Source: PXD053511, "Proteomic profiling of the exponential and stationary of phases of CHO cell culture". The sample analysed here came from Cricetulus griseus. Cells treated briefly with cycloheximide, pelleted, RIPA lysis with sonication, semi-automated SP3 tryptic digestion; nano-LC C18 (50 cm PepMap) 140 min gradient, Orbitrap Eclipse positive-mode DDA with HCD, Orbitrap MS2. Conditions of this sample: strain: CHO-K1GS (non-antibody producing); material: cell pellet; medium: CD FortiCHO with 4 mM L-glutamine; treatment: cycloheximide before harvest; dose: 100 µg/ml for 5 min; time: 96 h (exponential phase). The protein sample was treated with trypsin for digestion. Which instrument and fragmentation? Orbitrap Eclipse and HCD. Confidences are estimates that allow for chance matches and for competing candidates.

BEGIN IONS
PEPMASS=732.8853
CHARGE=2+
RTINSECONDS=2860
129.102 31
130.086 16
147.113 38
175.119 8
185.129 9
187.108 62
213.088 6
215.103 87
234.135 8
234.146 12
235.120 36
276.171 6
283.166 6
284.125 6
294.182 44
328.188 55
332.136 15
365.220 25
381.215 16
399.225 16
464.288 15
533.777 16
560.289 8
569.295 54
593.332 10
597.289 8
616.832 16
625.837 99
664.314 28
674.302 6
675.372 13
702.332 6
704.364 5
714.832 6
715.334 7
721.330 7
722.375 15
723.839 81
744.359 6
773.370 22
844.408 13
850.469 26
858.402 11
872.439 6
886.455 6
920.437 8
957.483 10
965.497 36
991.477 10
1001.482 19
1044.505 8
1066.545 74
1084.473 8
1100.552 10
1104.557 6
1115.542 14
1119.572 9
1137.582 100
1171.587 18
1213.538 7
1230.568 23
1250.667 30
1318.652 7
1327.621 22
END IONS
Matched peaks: {"y1-H2O": 129.102, "y1-NH3": 130.086, "y1": 147.113, "internal IA": 185.129, "a2": 187.108, "b2": 215.103, "y2-H2O": 276.171, "y2": 294.182, "b3": 328.188, "y3": 365.220, "b4-H2O": 381.215, "b4": 399.225, "y4": 464.288, "y9²⁺": 533.777, "y10-H2O²⁺": 560.289, "y10²⁺": 569.295, "y5": 593.332, "b6-H2O": 597.289, "y11-H2O²⁺": 616.832, "y11²⁺": 625.837, "y12²⁺": 675.372, "y6-H2O": 704.364, "y6": 722.375, "y7": 850.469, "b8": 872.439, "y8": 965.497, "b9": 1001.482, "y9": 1066.545, "b10": 1100.552, "y10-H2O": 1119.572, "y10": 1137.582, "b11": 1171.587, "y11": 1250.667, "b12": 1318.652}
Top candidate: DVIATDKEEVAFK
ID confidence: very high
Alternative assignments: none in contention
PTMs: none
Elemental formula: C65H105N15O23
Error: +3.6 ppm
Intensity explained: 71%
Bond coverage: 12 of 12
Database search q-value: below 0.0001
Protein: Malate dehydrogenase (Mdh1, G3HDQ2)
Position in protein: 67-79
Species: Cricetulus griseus
Residues the ladder does not order: none
Probably co-isolated: HPDASVNFSEFSK [z=2] - y2 234.146, b2 235.120, b7 721.330, y6 744.359, y7 858.402, y9 1044.505, b10 1084.473, y10 1115.542, y11 1230.568, y12 1327.621